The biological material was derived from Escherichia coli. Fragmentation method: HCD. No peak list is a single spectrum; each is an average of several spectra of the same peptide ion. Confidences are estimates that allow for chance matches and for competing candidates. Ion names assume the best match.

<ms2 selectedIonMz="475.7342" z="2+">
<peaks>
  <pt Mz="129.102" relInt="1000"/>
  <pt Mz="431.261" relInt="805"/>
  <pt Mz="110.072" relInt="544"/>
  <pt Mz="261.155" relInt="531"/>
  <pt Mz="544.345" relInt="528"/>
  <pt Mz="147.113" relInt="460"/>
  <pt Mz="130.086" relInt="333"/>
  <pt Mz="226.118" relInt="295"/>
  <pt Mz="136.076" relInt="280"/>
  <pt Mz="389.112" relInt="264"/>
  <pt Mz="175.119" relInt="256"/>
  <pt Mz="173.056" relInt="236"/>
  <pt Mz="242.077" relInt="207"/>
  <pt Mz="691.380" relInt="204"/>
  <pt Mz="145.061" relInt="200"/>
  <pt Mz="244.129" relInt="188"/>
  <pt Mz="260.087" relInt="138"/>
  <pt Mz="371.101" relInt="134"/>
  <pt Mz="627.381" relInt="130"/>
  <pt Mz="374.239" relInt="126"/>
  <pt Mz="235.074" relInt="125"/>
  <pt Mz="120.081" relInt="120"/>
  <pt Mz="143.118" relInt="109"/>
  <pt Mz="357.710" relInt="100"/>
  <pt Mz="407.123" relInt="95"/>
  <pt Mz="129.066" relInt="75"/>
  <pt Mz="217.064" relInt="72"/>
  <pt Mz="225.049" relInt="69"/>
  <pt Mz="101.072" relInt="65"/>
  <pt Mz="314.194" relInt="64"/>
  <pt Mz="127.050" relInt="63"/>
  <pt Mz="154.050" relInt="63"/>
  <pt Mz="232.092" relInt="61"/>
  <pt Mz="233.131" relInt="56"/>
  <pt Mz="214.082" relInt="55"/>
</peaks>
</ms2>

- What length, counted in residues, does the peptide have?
  Length: 9 residues.

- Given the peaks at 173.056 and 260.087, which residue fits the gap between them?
  The interval measures 87.031 and matches serine (S), residue mass 87.032.

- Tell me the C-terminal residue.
  K, that is, lysine.

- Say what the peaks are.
  147.113 → y1
261.155 → y2
374.239 → y3
431.261 → y4
544.345 → y5
691.380 → y6
173.056 → b2
260.087 → b3
407.123 → b4
129.102 → y1-H2O
130.086 → y1-NH3
244.129 → y2-NH3
627.381 → y6-CH4SO
242.077 → b3-H2O
389.112 → b4-H2O
145.061 → a2
232.092 → a3
217.064 → internal SM[+15.9949]-H2O
235.074 → internal SM[+15.9949]

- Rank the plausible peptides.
    DGSM[+15.9949]IGLNK, probability 0.99

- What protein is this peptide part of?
  Ribonucleoside-diphosphate reductase 1 subunit beta (nrdB, P69924), residues 294 to 302.